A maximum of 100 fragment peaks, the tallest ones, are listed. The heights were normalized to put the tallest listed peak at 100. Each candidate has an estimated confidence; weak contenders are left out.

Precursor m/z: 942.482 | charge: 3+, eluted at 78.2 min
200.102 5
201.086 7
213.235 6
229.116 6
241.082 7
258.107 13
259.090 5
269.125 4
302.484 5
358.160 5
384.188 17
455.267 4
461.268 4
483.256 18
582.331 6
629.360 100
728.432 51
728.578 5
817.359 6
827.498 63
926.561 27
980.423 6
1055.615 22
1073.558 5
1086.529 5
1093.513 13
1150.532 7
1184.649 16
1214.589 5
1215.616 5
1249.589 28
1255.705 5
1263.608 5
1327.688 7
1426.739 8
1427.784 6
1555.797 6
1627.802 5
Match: DGEQLHHYLGVSSFAEEVVVPASGAVK
Chance of being right: 90%
PTMs: none | Theoretical neutral mass: 2824.4032 Da | Matched intensity: 84% | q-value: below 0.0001 | Observed mass: 2824.424 Da
Fragment annotation: 201.086 is AE internal, 229.116 is EV internal, 241.082 is EE-H2O internal, 258.107 is EQ internal, 259.090 is EE internal, 358.160 is EEV internal, 384.188 is PASGA internal, 455.267 is y10-NH3^2, 461.268 is y5, 483.256 is PASGAV internal, 629.360 is y7, 728.432 is y8, 817.359 is b7, 827.498 is y9, 926.561 is y10, 980.423 is b8, 1055.615 is y11, 1073.558 is y21^2, 1093.513 is b9, 1150.532 is b10, 1184.649 is y12, 1249.589 is b11, 1255.705 is y13

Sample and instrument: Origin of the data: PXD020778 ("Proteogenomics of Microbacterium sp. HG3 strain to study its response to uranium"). Sampled organism(s): Microbacterium sp. Recorded for this sample: strain: HG3. The sample was digested using trypsin. Acquisition instrument: Q Exactive HF.